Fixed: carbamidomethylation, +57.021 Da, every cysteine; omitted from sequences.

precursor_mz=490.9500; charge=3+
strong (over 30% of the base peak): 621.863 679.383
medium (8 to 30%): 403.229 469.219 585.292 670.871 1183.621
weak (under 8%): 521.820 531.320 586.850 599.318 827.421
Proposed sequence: LDAERLEIKLDR
Confidence: 99%
Modifications: none | Mass error: +5.4 ppm | Share of listed intensity explained: 88% | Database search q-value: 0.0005 | Neutral mass: 1469.828 Da
Peak assignments: 679.383 y11²⁺, 621.863 y10²⁺, 670.871 y11-NH3²⁺, 585.292 b5, 403.229 y3, 827.421 b7, 521.820 y8²⁺, 531.320 y4

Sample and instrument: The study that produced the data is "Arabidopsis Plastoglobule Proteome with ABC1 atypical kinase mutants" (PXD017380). Sample: Arabidopsis thaliana. Sample details: strain: Col-0; time: 2.5 weeks growth; medium: soil, 16 hour photoperiod. The digesting enzyme was trypsin. Run on Q Exactive.